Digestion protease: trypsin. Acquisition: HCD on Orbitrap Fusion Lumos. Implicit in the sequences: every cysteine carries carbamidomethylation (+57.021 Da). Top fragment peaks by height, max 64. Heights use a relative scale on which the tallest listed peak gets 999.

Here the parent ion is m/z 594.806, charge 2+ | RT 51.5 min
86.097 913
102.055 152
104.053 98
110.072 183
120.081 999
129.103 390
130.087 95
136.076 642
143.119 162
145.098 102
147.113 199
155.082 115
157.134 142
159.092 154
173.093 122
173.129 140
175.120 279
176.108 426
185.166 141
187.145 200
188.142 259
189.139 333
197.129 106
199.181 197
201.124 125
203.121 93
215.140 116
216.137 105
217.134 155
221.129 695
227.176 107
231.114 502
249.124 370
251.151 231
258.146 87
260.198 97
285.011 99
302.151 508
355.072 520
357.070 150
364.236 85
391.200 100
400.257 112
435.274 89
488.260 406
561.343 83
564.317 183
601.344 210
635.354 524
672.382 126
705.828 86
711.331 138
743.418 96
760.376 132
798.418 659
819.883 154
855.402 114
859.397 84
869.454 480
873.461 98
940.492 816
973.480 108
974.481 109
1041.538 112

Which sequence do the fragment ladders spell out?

The neutral mass of the precursor (m/z 594.806, 2+) is 1187.597 Da.

y-ion ladder, read starting at the C-terminus, from H2O plus a proton (19.018):
y1 175.120: +156.102 = R
y3 435.274: +260.154 = a gap (could be F + L/I, in either order)
y4 564.317: +129.043 = E
y5 635.354: +71.037 = A
y6 798.418: +163.064 = Y
y7 869.454: +71.036 = A
y8 940.492: +71.038 = A
y9 1041.538: +101.046 = T
Remaining mass between the last y ion and MH+: 147.07 = F

b series, read from the N-terminus, starting from a proton (1.007):
b2 249.124: +248.117 = a gap (could be F + T, in either order)
b4 391.200: +142.076 = possibly A + A

These singly charged ions give only part of the sequence: FTAAYAE[260.154]R.

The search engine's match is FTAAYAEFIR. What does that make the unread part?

FI accounts for the 260.154 gap (calc. 260.152).
Calculated mass 1187.598 Da; observed 1187.597 Da.

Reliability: 99%
Annotated peaks: imm(L/I) (86.097) | imm(E) (102.055) | imm(F) (120.081) | imm(Y) (136.076) | internal-TA-28 (145.098) | internal-TA-18 (155.082) | internal-TA (173.093) | y1 (175.120) | a2 (221.129) | b2-18 (231.114) | b2 (249.124) | b3-18 (302.151) | b4 (391.200) | y3 (435.274) | y4 (564.317) | y5 (635.354) | y6 (798.418) | y7 (869.454) | y8 (940.492) | y9 (1041.538)